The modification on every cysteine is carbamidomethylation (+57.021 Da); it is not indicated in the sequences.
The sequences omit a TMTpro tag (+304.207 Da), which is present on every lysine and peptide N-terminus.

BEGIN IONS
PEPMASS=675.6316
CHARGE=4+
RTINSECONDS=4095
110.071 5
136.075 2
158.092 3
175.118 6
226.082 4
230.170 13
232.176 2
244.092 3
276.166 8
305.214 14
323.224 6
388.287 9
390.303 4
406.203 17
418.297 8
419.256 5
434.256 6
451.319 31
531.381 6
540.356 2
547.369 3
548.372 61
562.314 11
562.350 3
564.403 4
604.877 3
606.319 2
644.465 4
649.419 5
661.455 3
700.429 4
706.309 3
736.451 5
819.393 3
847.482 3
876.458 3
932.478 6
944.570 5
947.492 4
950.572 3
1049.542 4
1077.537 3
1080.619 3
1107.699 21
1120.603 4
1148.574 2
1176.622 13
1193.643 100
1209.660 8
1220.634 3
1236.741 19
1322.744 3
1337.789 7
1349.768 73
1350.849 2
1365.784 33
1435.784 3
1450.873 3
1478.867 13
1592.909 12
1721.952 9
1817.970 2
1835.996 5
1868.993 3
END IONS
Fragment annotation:
- tag ion, 305.214
- b1, 434.256
- y1, 451.319
- y2, 548.372
- b2, 562.314
- y3, 649.419
- y4, 736.451
- y5-NH3, 847.482
- b4, 1107.699
- b5, 1236.741
- a6, 1337.789
- b6, 1365.784
- a7, 1450.873
- b7, 1478.867
- b8, 1592.909
- b9, 1721.952
- b10-H2O, 1817.970
- b10, 1835.996
What it could be:
* EQLKEELNENQSTPK, secure, 99%
Chemical formula: C98[13C]21H198N24[15N]6O39
Precursor mass error: +0.5 ppm
Cleavages seen: 13 of 14
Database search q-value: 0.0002
From protein: Serine/threonine-protein kinase TAO1 (Taok1, Q5F2E8)
Residues whose order the peaks leave open: L3-K4

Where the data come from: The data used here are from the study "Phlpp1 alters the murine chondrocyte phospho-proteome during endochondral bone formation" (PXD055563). The sample material stems from Mus musculus. Sample details: material: chondrocytes; extract: total protein (unenriched); fraction: 11. enzyme=trypsin. Measured on Orbitrap Fusion Lumos.